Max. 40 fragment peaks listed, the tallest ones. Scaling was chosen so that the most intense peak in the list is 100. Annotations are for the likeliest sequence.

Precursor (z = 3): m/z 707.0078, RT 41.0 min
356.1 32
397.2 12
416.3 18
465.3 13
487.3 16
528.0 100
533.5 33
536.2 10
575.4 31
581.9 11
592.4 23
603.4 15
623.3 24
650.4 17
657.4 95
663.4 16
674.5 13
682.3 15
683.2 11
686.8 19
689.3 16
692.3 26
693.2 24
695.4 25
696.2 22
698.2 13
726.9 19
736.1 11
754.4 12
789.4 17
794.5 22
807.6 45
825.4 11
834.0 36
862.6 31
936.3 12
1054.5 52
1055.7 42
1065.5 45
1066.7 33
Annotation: 416.3 y4+; 487.3 y5+ +A; 650.4 y6+ +Y; 794.5 y8+ +SG; 1054.5 y10+ +PY; 528.0 y10++; 592.4 y11++ +E; 465.3 b1+ +[+304.2071]-C[+57.0215]; 536.2 b2+ +A; 623.3 b3+ +S; 1065.5 b7+; 581.9 b8++ +P; 663.4 b9++ +Y; 789.4 b5-H2O+; 1055.7 y10+ isotope; 1066.7 b7+ isotope
Proposed peptide: [+304.2071]-C[+57.0215]ASSPEEPYSGYAGALR
How sure: 0.99
PTMs: a TMTpro tag on the N-terminus and carbamidomethylation on C1
Chemical formula: C85[13C]7H140N22[15N]2O31S
Calculated monoisotopic mass: 2118.0013 Da
Error: +0.1 ppm
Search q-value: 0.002
Species: Mus musculus
Observed mass: 2118.002 Da
Order taken from the database: S4-E6, S10-G11, G14-R17

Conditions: Organism of origin: Mus musculus. Experimental condition: material: dermis. Digestion was done with trypsin. How were the spectra acquired? On Orbitrap Fusion Lumos, using CID. Expect fragment mass errors of up to 0.5 m/z.